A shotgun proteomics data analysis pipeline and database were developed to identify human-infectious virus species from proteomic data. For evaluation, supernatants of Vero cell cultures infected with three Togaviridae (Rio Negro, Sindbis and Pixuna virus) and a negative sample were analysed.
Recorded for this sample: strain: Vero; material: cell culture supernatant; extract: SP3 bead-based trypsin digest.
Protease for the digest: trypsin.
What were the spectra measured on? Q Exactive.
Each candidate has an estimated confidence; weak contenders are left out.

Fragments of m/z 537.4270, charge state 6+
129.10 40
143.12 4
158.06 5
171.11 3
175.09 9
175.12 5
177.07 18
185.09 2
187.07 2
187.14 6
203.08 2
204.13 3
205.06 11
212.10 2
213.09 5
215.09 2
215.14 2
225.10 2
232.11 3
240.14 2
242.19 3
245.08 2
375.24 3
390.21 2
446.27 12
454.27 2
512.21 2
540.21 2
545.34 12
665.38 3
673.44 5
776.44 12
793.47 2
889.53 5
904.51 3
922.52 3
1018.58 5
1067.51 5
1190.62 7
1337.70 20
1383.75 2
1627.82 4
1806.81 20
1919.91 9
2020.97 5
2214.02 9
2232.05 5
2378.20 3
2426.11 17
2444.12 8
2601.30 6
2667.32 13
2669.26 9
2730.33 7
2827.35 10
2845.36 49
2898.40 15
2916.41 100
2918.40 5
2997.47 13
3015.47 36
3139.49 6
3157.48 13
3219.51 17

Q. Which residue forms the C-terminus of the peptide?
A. Arginine [R].

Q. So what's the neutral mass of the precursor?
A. From (m/z − 1.00728) × 6 we get 3218.518 Da.

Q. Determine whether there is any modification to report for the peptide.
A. The answer is no.

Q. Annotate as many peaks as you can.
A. 143.12 -> internal VA-CO; 171.11 -> internal VA; 175.09 -> internal CV-CO; 175.12 -> y1; 177.07 -> a2; 187.07 -> internal AD; 187.14 -> internal TL-CO; 203.08 -> internal CV; 205.06 -> b2; 215.14 -> internal TL; 225.10 -> internal SH; 232.11 -> internal CK; 245.08 -> internal DE; 375.24 -> y3; 446.27 -> y4; 545.34 -> y5; 673.44 -> y6; 776.44 -> y7; 889.53 -> y8; 1018.58 -> y9; 1190.62 -> y11; 1337.70 -> y12; 2426.11 -> b23-H2O; 2444.12 -> b23; 2601.30 -> y24; 2730.33 -> y25; 2827.35 -> y26-H2O; 2845.36 -> y26; 2898.40 -> y27-H2O; 2916.41 -> y27; 2997.47 -> y28-H2O; 3015.47 -> y28

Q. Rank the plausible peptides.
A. TCVADESHAGCEKSLHTLFGDELCKVASLR
Estimated confidence: 0.99

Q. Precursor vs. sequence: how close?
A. The mass error is +0.8 ppm, as the calculated m/z is 537.4266.

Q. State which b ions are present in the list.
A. b2 and b23.